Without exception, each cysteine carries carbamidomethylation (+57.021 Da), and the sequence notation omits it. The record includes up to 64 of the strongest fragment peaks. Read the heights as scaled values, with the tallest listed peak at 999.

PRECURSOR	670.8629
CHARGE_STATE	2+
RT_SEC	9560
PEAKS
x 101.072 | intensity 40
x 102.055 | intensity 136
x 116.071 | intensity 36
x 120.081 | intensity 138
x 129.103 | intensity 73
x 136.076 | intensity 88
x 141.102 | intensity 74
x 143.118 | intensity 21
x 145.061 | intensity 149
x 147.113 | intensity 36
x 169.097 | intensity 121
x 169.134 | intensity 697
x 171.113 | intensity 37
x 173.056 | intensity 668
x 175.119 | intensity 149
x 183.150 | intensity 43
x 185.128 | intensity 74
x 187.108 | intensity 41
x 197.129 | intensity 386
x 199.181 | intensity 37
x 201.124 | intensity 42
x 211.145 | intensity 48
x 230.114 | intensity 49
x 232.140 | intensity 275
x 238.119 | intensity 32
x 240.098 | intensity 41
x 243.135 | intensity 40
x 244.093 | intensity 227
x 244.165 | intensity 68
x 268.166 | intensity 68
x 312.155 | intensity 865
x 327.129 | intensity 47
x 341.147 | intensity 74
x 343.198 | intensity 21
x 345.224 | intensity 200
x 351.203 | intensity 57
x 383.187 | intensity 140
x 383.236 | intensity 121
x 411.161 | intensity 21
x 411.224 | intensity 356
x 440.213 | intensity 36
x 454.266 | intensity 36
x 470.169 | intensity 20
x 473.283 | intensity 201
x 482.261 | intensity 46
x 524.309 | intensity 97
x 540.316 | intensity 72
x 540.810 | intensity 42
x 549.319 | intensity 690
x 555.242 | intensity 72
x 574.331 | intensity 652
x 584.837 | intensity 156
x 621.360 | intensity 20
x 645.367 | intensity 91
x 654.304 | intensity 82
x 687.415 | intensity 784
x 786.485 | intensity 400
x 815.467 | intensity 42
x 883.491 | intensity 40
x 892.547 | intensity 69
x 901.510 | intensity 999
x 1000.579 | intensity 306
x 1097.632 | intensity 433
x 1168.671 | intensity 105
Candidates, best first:
* (+43.01)-EAPVDVLTQIGR: 0.99
Calculated mass: 1339.7096 Da | Mass error: +1.2 ppm | Explained intensity: 86% | Protein: Voltage-gated monoatomic cation channel TMEM109 (TMEM109, Q9BVC6) | Position in protein: 48-59 | Species: Homo sapiens
Interpreted peaks: 901.51 is y8; 312.16 is internal-PVD; 687.42 is y6; 169.13 is internal-PV-CO; 549.32 is y10^2+; 173.06 is b1; 574.33 is y5; 1097.63 is y10; 786.49 is y7; 197.13 is internal-PV; 411.22 is internal-PVDV; 1000.58 is y9; 232.14 is y2; 244.09 is b2; 473.28 is y4; 345.22 is y3; 584.84 is y11^2+; 175.12 is y1; 145.06 is a1; 102.06 is immonium E; 169.10 is internal-AP; 1168.67 is y11; 524.31 is internal-PVDVL; 654.30 is b6; 341.15 is b3; 141.10 is internal-AP-CO; 555.24 is b5; 540.32 is y10-H2O^2+; 268.17 is internal-APV; 230.11 is internal-TQ; 540.81 is y10-NH3^2+; 101.07 is immonium Q; 171.11 is internal-IG; 440.21 is b4; 143.12 is internal-IG-CO; 343.20 is internal-LTQ

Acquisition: This sample is of Homo sapiens origin. Recorded for this sample: material: prostate tissue, formalin-fixed paraffin-embedded; method: Super-SILAC spike-in standard, SAX fractionation, Q Exactive; extract: whole cell protein extract, FASP digest. Digestion: trypsin. Which fragmentation method? HCD.